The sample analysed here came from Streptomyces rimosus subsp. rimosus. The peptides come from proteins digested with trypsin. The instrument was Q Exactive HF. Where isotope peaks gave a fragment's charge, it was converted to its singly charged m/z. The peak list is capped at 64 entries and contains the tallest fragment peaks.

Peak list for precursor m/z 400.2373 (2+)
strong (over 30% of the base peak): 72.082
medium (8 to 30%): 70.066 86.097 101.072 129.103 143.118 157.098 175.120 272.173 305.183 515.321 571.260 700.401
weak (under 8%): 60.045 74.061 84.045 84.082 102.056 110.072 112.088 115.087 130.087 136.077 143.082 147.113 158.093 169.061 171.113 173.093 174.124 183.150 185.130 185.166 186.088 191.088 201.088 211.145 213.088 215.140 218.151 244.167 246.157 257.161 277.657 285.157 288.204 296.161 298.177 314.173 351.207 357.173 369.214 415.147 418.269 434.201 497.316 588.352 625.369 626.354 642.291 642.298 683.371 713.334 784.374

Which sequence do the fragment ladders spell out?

Precursor neutral mass is 798.460 Da (m/z 400.2373, charge state 2+).

Beginning at water plus a proton (19.018), read the y ions from the C-terminus:
y1 147.113: +128.095 = K
y2 218.151: +71.038 = A
y3 305.183: +87.032 = S
y4 418.269: +113.086 = L/I
y5 515.321: +97.052 = P
y7 700.401: +185.080 = possibly A + N, or G + Q (order not shown)
MH+ minus the last y ion: 99.07 = V

The b ladder begins at 1.007 (a proton) and is read from the N-terminus:
b 157.098: +156.091 = possibly R, or G + V (order not shown)
b 285.157: +128.059 = Q

The complement of y 700.401 lies 57.02 from b 157.098: G

The matched peptide is VGQPLSAK, calculated mass 798.460 Da. These steps cannot tell L from I.

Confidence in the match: confident
Peak identities:
| m/z | ion |
|---|---|
| 72.08 | imm. V |
| 515.32 | y5+ |
| 101.07 | imm. Q |
| 86.10 | imm. L/I |
| 70.07 | imm. P |
| 305.18 | y3+ |
| 700.40 | y7+ |
| 129.10 | a2+ |
| 157.10 | b2+ |
| 625.37 | y6-H2O+ |
| 84.05 | imm. Q-NH3 |
| 84.08 | imm. K-NH3 |
| 147.11 | y1+ |
| 298.18 | internal PLS |
| 211.15 | internal PL |
| 218.15 | y2+ |
| 183.15 | internal PL-CO |
| 186.09 | internal GQ |
| 418.27 | y4+ |
| 257.16 | a3+ |
| 626.35 | y6-NH3+ |
| 285.16 | b3+ |
| 158.09 | internal GQ-CO |
| 130.09 | y1-NH3+ |
| 369.21 | internal PLSA |
| 683.37 | y7-NH3+ |
| 60.05 | imm. S |